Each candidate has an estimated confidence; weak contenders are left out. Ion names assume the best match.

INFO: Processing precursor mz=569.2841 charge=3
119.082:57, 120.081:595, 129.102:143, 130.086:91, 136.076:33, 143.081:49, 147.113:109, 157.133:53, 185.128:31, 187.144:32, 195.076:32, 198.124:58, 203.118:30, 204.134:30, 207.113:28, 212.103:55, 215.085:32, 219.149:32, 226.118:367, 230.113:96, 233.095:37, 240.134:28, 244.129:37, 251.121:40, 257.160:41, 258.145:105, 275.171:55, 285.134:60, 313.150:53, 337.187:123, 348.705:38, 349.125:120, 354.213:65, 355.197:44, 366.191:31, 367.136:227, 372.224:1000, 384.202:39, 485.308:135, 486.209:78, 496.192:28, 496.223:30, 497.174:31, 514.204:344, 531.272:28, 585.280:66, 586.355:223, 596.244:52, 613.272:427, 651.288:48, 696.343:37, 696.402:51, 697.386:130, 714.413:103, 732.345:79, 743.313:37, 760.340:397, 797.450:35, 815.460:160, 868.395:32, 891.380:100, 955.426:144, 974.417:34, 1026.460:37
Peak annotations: y1 +K at 147.113 | y2 +Q at 275.171 | y3 +P at 372.224 | y4 +L at 485.308 | y5 +T at 586.355 | y6 +Q at 714.413 | y7 +T at 815.460 | y13+++ at 531.272 | b3 +NDH at 367.136 | b4 +F at 514.204 | b5 +V at 613.272 | b6 +F at 760.340 | b7 +M at 891.380 | y1-H2O at 129.102 | y1-NH3 at 130.086 | y2-H2O at 257.160 | y2-NH3 at 258.145 | y3-H2O at 354.213 | y3-NH3 at 355.197 | y6-H2O at 696.402 | y6-NH3 at 697.386 | y6-H2O++ at 348.705 | y7-H2O at 797.450 | b3-H2O at 349.125 | b4-H2O at 496.192 | b4-NH3 at 497.174 | b5-NH3 at 596.244 | b6-NH3 at 743.313 | b8-H2O at 974.417 | a4 at 486.209 | a5 at 585.280 | a6 at 732.345 | PQ-CO internal at 198.124 | TQ-H2O internal at 212.103 | MT-H2O internal at 215.085 | PQ internal at 226.118 | TQ internal at 230.113 | MT internal at 233.095 | HF internal at 285.134 | HFV internal at 384.202 | immonium F at 120.081
Rank 1: NDHFVFMTQTLPQK
Confidence: near certain
PTMs: none
Share of listed intensity explained: 85%
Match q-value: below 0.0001
Species: Dicentrarchus labrax
Precursor neutral mass: 1704.830 Da

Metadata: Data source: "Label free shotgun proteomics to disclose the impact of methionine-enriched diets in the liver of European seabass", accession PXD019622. Source organism: Dicentrarchus labrax. Sample conditions: material: liver; time: 85 days of feeding. The proteins underwent trypsin digestion. The measurements were made on Q Exactive.